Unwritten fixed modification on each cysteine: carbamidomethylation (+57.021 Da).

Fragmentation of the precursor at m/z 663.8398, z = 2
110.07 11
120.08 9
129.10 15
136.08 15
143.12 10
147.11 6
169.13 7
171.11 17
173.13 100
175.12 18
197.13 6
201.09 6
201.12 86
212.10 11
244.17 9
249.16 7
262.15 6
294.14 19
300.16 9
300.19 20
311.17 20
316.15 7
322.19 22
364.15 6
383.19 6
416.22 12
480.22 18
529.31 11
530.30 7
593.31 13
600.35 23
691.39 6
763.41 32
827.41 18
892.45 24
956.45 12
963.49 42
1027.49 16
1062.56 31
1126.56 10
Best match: TVVAEYAIAM(ox)SR
Estimated probability: 0.99
Share of listed intensity explained: 77% | Order not fixed by the main ion series: T1-V2, Y6-A7, A9-M10
Explained peaks: 175.12 = y1 +R | 262.15 = y2 +S | 480.22 = y4 +AM(ox) | 593.31 = y5 +I | 827.41 = y7 +YA | 956.45 = y8 +E | 1027.49 = y9 +A | 1126.56 = y10 +V | 201.12 = b2 +TV | 300.19 = b3 +V | 416.22 = y4-CH4SO | 529.31 = y5-CH4SO | 600.35 = y6-CH4SO | 763.41 = y7-CH4SO | 892.45 = y8-CH4SO | 963.49 = y9-CH4SO | 1062.56 = y10-CH4SO | 173.13 = a2 | 143.12 = VA-CO internal | 171.11 = VA internal | 201.09 = AE internal | 300.16 = VAE internal | 364.15 = AEY internal | 136.08 = immonium Y

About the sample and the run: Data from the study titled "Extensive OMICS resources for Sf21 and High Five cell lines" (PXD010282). Species listed for the study: Spodoptera frugiperda and Trichoplusia ni. The peptides come from proteins digested with trypsin. Processing: isotope clusters collapsed and converted to charge 1; other peaks left as measured.